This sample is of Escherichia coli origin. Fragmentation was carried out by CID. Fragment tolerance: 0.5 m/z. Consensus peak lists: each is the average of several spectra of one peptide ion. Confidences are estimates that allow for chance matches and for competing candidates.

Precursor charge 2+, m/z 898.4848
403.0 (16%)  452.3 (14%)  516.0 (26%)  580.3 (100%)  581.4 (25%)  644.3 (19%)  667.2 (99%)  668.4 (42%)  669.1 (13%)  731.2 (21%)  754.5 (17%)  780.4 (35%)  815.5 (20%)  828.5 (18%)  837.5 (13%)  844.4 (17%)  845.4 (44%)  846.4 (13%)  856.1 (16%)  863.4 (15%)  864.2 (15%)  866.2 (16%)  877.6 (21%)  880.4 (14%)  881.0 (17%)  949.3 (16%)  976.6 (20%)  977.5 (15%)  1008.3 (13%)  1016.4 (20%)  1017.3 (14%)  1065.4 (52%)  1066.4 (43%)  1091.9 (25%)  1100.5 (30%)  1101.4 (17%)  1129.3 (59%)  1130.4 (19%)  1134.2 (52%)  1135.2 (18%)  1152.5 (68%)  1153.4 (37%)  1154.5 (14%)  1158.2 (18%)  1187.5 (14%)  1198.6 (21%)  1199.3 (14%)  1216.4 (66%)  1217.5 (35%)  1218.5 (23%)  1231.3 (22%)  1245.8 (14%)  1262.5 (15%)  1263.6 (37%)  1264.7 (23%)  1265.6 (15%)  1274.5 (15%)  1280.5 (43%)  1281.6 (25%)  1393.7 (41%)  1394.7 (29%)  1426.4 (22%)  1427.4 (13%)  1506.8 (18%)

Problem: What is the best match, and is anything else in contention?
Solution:
1. M(ox)AALIQSGLDLSPIITH [99%]

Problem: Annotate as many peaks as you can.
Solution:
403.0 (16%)[b4]  452.3 (14%)[?]  516.0 (26%)[b5]  580.3 (100%)[y5]  581.4 (25%)[y5 iso1]  644.3 (19%)[b6]  667.2 (99%)[y6]  668.4 (42%)[?]  669.1 (13%)[?]  731.2 (21%)[b7]  754.5 (17%)[?]  780.4 (35%)[y7]  815.5 (20%)[?]  828.5 (18%)[?]  837.5 (13%)[?]  844.4 (17%)[?]  845.4 (44%)[?]  846.4 (13%)[?]  856.1 (16%)[?]  863.4 (15%)[?]  864.2 (15%)[?]  866.2 (16%)[?]  877.6 (21%)[?]  880.4 (14%)[?]  881.0 (17%)[?]  949.3 (16%)[?]  976.6 (20%)[?]  977.5 (15%)[?]  1008.3 (13%)[y9]  1016.4 (20%)[b10]  1017.3 (14%)[b10 iso1]  1065.4 (52%)[y10]  1066.4 (43%)[y10 iso1]  1091.9 (25%)[?]  1100.5 (30%)[?]  1101.4 (17%)[?]  1129.3 (59%)[b11]  1130.4 (19%)[b11 iso1]  1134.2 (52%)[?]  1135.2 (18%)[?]  1152.5 (68%)[y11]  1153.4 (37%)[y11 iso1]  1154.5 (14%)[?]  1158.2 (18%)[?]  1187.5 (14%)[?]  1198.6 (21%)[?]  1199.3 (14%)[?]  1216.4 (66%)[b12]  1217.5 (35%)[b12 iso1]  1218.5 (23%)[?]  1231.3 (22%)[?]  1245.8 (14%)[?]  1262.5 (15%)[y12-18]  1263.6 (37%)[?]  1264.7 (23%)[?]  1265.6 (15%)[?]  1274.5 (15%)[?]  1280.5 (43%)[y12]  1281.6 (25%)[y12 iso1]  1393.7 (41%)[y13]  1394.7 (29%)[y13 iso1]  1426.4 (22%)[b14]  1427.4 (13%)[b14 iso1]  1506.8 (18%)[y14]

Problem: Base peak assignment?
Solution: It is y5 at m/z 580.3: the last 5 residues (PIITH), charge 1+.